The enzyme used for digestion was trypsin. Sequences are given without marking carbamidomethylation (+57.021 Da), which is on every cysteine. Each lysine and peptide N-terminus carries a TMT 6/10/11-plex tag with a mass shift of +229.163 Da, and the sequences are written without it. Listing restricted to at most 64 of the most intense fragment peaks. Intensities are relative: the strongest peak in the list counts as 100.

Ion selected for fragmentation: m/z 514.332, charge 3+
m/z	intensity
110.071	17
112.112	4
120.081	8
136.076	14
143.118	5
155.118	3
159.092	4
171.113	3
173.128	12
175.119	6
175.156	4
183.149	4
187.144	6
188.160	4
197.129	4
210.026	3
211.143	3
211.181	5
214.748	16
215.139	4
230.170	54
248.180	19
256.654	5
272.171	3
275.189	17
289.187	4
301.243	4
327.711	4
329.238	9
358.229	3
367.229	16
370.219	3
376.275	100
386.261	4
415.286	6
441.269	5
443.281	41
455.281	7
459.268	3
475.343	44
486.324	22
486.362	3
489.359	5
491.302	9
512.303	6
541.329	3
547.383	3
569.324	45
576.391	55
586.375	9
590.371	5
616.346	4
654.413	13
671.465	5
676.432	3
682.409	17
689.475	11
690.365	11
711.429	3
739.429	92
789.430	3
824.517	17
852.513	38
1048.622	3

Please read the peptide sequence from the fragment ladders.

Converting the precursor at m/z 514.332 (3+) to neutral mass gives 1539.974 Da.

y series, read from the C-terminus, starting from water plus a proton (19.018):
y1 376.275: +357.257 = K(+229.16)
y2 475.343: +99.068 = V
y3 576.391: +101.048 = T
y4 689.475: +113.084 = L/I
What is left from the last y ion to MH+: 851.51 = a stretch of undetermined residues

Here is the b series, read from the N-terminus and starting from a proton (1.007):
b2 455.281: +454.274 = possibly P + Q, after taking off the terminal +229.16
b3 512.303: +57.022 = G
b4 569.324: +57.021 = G
b5 682.409: +113.085 = L/I
b6 739.429: +57.020 = G
b7 852.513: +113.084 = L/I

From these steps alone: [gap 454.274]GGLGLLTVK. L is written for L/I.

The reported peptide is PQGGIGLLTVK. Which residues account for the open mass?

454.274 Da is (+229.16)-PQ, whose residues add up to 454.274.
Calculated mass 1539.975 Da; observed 1539.974 Da.

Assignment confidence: very high, 99%
Identified fragments:
376.275  y1 +K
475.343  y2 +V
576.391  y3 +T
689.475  y4 +L
455.281  b2 +PQ
512.303  b3 +G
569.324  b4 +G
682.409  b5 +I
739.429  b6 +G
852.513  b7 +L
671.465  y4-18
541.329  a4
654.413  a5
824.517  a7
143.118  internal-GI-28
171.113  internal-GI
187.144  internal-LT-28
197.129  internal-LT-18
215.139  internal-LT
230.170  cleaved tag